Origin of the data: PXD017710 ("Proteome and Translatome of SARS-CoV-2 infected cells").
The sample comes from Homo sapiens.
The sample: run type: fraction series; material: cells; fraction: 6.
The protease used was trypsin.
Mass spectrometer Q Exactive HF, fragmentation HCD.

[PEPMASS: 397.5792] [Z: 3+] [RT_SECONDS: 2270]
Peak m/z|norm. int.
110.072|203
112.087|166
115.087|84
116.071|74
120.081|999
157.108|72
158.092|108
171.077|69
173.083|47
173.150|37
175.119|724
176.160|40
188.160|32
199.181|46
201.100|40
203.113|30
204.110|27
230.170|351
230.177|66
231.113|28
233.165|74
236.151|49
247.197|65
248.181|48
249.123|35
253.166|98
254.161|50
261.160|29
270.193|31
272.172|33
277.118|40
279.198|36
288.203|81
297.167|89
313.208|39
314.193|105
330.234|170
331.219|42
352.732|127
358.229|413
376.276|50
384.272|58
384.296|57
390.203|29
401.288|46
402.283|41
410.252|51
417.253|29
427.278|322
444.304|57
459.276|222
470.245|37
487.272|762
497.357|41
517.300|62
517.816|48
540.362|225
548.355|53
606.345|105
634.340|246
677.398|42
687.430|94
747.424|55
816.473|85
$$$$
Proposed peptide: [+229.1629]-QEFLLRR (0.95)
Modifications: a TMT 6/10/11-plex tag on the N-terminus
Calculated monoisotopic mass: 1189.7134 Da
Explained intensity: 76%
Cleavages seen: 6 of 6
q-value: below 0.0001
Order taken from the database: none
Identified fragments: 175.119 [y1 +R]; 331.219 [y2 +R]; 444.304 [y3 +L]; 279.198 [y4^2 +L]; 352.732 [y5^2 +F]; 417.253 [y6^2 +E]; 358.229 [b1 +[+229.1629]-Q]; 487.272 [b2 +E]; 634.340 [b3 +F]; 747.424 [b4 +L]; 157.108 [y1-H2O]; 158.092 [y1-NH3]; 313.208 [y2-H2O]; 314.193 [y2-NH3]; 427.278 [y3-NH3]; 540.362 [y4-NH3]; 687.430 [y5-NH3]; 816.473 [y6-NH3]; 470.245 [b2-NH3]; 330.234 [a1]; 459.276 [a2]; 606.345 [a3]; 233.165 [int. FL-CO]; 249.123 [int. EF-CO]; 261.160 [int. FL]; 270.193 [int. LR]; 277.118 [int. EF]; 390.203 [int. EFL]; 112.087 [immonium R-NH3]; 120.081 [immonium F]; 230.170 [cleaved tag]